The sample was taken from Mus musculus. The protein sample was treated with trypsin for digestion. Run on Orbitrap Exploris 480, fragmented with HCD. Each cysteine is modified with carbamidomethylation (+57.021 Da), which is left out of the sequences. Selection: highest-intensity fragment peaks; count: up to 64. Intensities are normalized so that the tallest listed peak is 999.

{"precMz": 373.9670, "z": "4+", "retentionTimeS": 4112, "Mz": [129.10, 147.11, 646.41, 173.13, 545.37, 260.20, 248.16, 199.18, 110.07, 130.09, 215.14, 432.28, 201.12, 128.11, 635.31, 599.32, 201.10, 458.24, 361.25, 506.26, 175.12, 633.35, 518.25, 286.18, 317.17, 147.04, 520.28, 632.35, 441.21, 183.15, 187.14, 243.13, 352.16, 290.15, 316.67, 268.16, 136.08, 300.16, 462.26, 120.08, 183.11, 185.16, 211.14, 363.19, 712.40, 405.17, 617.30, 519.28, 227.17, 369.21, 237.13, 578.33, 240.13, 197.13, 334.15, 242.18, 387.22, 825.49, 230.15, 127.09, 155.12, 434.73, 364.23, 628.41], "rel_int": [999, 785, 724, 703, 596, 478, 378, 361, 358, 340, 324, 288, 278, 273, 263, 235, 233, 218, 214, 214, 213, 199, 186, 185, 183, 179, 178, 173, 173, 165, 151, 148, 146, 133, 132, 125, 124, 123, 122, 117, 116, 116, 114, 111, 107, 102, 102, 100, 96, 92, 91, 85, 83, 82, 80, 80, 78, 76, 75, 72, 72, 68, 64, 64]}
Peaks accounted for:
129.10: y1-H2O
147.11: y1
248.16: y2
110.07: immonium H
130.09: y1-NH3
599.32: y5
458.24: b4
441.21: b4-NH3
352.16: int. HVD
300.16: y5++
462.26: y4
120.08: b2-H2O++
363.19: y3
712.40: y6
240.13: b2-NH3
825.49: y7
230.15: y2-H2O
Interpretation: KQSNPLLIHVDTK (99%)
Mass error: -1.4 ppm | Intensity explained: 33% | Cleavages seen: 8 of 12 | Taxon: Mus musculus